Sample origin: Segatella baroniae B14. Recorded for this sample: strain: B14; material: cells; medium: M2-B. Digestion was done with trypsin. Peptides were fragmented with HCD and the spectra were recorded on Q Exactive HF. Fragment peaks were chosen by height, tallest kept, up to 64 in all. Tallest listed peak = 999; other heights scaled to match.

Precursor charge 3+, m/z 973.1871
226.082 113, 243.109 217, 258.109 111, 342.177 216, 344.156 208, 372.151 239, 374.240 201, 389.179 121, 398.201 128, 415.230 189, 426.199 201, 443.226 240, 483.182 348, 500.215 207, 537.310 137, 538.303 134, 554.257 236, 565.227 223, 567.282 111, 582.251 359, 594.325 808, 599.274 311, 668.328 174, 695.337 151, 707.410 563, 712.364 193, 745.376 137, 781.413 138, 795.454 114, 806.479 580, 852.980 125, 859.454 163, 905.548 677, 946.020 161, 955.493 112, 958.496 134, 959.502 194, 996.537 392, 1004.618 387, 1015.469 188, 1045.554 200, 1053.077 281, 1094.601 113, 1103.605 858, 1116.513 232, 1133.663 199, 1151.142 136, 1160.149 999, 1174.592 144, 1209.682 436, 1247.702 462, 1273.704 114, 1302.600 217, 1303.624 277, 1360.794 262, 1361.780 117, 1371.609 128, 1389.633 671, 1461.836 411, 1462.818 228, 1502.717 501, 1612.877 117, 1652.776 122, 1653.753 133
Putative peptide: AGENQVITLTADDKTLNEVVVIGYGAVK, probability 0.99
Modifications: none
Theoretical neutral mass: 2916.5444 Da
Error: -1.7 ppm
Intensity explained: 64%
Backbone bonds with an ion: 20 of 27
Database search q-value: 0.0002
Protein match: Outer membrane protein (PBR_0332, D8DXY3)
Protein positions: 89-116
Measured neutral mass: 2916.539 Da
Stretches of unproven order: A1-E3, A11-D12, D13-K14, G25-K28
Peak annotations: 243.109 NQ internal, 258.109 b3, 342.177 NQV internal, 344.156 a4, 372.151 b4, 374.240 y4, 483.182 b5-NH3, 500.215 b5, 537.310 y5, 582.251 b6-NH3, 594.325 y6, 599.274 b6, 695.337 b7-NH3, 707.410 y7, 712.364 b7, 806.479 y8, 852.980 y16^2, 905.548 y9, 946.020 y18^2, 996.537 y19^2, 1004.618 y10, 1053.077 y20^2, 1094.601 y21-H2O^2, 1103.605 y21^2, 1133.663 y11, 1151.142 y22-H2O^2, 1160.149 y22^2, 1209.682 y23^2, 1247.702 y12, 1273.704 y24^2, 1360.794 y13, 1461.836 y14